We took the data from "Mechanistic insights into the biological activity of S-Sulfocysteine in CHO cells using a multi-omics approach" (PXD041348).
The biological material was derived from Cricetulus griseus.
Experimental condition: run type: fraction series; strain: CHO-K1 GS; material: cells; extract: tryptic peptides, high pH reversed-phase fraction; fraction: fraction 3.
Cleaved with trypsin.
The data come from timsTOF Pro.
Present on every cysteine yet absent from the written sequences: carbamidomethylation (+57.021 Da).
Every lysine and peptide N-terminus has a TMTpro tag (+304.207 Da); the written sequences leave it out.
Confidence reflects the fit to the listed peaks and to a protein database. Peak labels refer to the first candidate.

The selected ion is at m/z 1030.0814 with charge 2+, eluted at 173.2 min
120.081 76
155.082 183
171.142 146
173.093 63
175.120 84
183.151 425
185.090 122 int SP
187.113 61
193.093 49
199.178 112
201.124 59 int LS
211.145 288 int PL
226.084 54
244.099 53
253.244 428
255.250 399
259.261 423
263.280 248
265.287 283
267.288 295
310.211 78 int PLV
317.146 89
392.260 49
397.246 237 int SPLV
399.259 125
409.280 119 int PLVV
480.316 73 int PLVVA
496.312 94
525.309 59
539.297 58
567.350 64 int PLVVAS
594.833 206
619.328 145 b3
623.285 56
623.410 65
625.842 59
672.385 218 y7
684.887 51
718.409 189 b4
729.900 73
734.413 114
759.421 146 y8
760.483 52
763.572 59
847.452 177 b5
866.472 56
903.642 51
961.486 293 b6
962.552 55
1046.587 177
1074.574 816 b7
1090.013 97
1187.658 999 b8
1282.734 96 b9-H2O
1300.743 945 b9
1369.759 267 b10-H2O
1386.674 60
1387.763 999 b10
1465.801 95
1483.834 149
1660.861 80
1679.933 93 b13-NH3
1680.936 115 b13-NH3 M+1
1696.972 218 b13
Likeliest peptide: DQAVENILLSPLVVASS (99%)
Mods: only the fixed ones
Precursor mass error: -2.5 ppm
Matched intensity: 56%
Termini: one end was not made by the enzyme